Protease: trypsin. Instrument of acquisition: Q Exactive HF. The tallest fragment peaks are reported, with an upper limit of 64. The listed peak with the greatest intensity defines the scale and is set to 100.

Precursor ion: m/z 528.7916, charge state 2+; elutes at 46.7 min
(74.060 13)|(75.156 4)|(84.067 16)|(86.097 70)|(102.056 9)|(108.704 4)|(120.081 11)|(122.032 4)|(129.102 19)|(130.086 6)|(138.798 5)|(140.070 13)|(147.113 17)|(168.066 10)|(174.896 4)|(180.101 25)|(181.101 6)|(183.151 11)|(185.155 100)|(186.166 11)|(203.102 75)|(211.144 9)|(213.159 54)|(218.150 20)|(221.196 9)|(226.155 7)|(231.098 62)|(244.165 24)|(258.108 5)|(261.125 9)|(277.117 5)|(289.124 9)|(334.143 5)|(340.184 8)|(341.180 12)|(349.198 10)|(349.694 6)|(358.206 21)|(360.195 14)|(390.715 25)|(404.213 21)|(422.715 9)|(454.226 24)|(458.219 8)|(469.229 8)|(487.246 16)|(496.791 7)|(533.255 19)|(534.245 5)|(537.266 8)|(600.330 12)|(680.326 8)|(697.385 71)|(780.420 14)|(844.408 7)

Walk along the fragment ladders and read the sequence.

For precursor m/z 528.7916 and charge 2+: neutral mass 1055.569 Da.

y series, C-terminal residue first, counted from water plus a proton (19.018):
y1 147.113: +128.095 = K
y2 244.165: +97.052 = P
y3 358.206: +114.041 = N
y4 487.246: +129.040 = E
y5 600.330: +113.084 = L/I
y6 697.385: +97.055 = P
y7 844.408: +147.023 = M(+15.99)
From the last y ion to the intact peptide (MH+): 212.17 = a gap that may be L/I + V (this step gives no order)

For the b series, read from the N-terminus and start from a proton (1.007):
b2 213.159: +212.152 = a gap that may be L/I + V (this step gives no order)
b3 360.195: +147.036 = M(+15.99)

Partial sequence: [212.152]M(+15.99)PLENPK. Mass does not tell L from I, so L stands for either.

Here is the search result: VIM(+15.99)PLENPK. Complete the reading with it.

212.152 Da is VI, whose residues add up to 212.152.
Total: 1055.569 Da calculated, 1055.569 Da from the precursor.

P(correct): 0.99
Fragment assignments: 697.39 is y6; 86.10 is L/I immonium; 213.16 is b2; 390.72 is y7-CH4SO++; 244.17 is y2; 454.23 is internal-PLEN; 358.21 is y3; 129.10 is y1-H2O; 147.11 is y1; 487.25 is y4; 360.20 is b3; 780.42 is y7-CH4SO; 600.33 is y5; 341.18 is y3-NH3; 349.20 is y6++; 422.72 is y7++; 102.06 is E immonium; 340.18 is internal-PLE; 844.41 is y7; 226.16 is y2-H2O; 496.79 is precursor-CH4SO++; 130.09 is y1-NH3